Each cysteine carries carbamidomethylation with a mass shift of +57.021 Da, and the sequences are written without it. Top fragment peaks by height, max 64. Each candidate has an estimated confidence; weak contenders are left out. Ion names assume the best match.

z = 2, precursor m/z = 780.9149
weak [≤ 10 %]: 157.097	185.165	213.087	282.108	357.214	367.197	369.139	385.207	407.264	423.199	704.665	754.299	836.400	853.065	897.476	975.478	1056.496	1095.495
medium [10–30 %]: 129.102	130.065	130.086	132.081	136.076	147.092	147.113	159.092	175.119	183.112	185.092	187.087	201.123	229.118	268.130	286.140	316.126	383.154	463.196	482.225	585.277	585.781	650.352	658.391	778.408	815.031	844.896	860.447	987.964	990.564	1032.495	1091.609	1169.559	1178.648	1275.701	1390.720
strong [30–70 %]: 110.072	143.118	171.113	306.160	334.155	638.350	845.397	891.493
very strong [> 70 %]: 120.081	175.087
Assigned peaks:
147.113	y_1 +K
407.264	y_3 +FI
650.352	y_5 +NE
778.408	y_6 +Q
891.493	y_7 +I
990.564	y_8 +V
1091.609	y_9 +T
1178.648	y_10 +S
1275.701	y_11 +P
638.350	y_11^2
1390.720	y_12 +D
171.113	b_2 +AV
286.140	b_3 +D
129.102	y_1-18
130.086	y_1-17
268.130	b_3-18
143.118	a_2
385.207	internal PSTV
120.081	imm. F
Ranked matches:
1. AVDPSTVIQNEFIK (confidence 99%)
Chemical formula: C70H113N17O23 | Monoisotopic mass: 1559.8195 Da | Precursor error: -2.7 ppm | Matched intensity: 39% | From protein: Alpha-mannosidase (NEMVEDRAFT_v1g244860, A7SFA1) | Species: Nematostella vectensis | Precursor neutral mass: 1559.815 Da | Termini: one end was not made by the enzyme

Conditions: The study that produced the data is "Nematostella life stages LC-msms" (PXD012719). The biological source of the sample is Nematostella vectensis. Proteolytic enzyme: trypsin. The instrument was Q Exactive, and the fragmentation method was HCD.